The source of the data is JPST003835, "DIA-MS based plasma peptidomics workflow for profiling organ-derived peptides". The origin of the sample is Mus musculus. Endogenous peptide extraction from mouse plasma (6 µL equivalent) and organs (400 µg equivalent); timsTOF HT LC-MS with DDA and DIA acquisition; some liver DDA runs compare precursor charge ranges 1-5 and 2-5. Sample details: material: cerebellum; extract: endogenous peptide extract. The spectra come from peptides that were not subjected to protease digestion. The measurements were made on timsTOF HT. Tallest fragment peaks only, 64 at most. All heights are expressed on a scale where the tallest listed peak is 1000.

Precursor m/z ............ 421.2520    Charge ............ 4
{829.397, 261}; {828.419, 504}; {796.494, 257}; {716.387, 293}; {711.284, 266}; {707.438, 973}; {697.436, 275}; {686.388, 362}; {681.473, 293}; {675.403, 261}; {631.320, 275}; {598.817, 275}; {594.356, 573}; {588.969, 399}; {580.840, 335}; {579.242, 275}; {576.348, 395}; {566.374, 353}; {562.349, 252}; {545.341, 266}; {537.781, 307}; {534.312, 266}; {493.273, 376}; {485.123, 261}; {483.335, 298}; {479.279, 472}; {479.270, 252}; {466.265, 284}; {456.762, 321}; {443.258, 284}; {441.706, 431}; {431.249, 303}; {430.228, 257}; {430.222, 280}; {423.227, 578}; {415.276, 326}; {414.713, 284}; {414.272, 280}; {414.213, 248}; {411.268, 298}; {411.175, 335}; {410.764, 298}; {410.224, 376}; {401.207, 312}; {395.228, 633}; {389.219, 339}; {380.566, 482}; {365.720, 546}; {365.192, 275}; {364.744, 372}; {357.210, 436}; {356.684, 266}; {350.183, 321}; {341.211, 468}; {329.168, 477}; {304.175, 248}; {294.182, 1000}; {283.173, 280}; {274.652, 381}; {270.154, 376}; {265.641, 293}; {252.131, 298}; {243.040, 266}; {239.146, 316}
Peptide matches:
1) QAKHQPTAIIAKTFK: 0.90
Modified residues: none
Theoretical neutral mass: 1680.9675 Da
Mass error: +6.7 ppm
Matched intensity: 22%
Order not shown by the fragments: Q1-Q5, P6-A8, A11-K12, F14-K15
Annotated peaks: 294.182 y(2), 395.228 y(3), 410.764 y(7)^2+, 411.268 y(7)^2+ 13C, 479.270 b(9)-H2O^2+, 545.341 y(10)^2+, 576.348 y(5)-H2O, 594.356 y(5), 686.388 b(13)-NH3^2+, 707.438 y(6)